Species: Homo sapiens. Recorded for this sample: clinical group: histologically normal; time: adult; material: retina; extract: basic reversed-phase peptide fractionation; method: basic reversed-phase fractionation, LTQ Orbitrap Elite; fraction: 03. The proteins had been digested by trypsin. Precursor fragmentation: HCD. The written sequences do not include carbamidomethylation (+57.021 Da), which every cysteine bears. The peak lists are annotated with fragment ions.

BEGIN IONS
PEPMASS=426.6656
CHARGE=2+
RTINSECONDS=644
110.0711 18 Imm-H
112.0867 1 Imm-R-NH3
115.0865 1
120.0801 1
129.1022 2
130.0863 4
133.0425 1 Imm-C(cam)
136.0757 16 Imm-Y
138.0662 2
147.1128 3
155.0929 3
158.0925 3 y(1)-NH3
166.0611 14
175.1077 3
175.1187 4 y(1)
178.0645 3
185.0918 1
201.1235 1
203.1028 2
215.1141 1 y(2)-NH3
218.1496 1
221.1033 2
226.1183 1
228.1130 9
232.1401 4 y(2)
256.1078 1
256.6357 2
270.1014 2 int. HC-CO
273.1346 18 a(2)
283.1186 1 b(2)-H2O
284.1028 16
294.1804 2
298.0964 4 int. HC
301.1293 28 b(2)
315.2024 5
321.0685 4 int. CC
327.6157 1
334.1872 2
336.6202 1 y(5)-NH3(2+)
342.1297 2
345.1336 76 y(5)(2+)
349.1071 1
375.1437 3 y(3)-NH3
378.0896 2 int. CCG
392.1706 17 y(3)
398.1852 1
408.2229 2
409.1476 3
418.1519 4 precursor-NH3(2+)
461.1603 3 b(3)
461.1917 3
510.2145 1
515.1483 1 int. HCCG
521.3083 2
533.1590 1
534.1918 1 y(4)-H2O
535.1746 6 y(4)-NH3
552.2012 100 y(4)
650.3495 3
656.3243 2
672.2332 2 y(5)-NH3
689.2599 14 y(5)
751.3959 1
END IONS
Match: YHCCGR [near certain]
Modified residues: only the fixed ones
Formula: C33H49N13O10S2
Error: -0.0 ppm
Backbone bonds with an ion: 5 of 5
Species: Homo sapiens
Measured neutral mass: 851.317 Da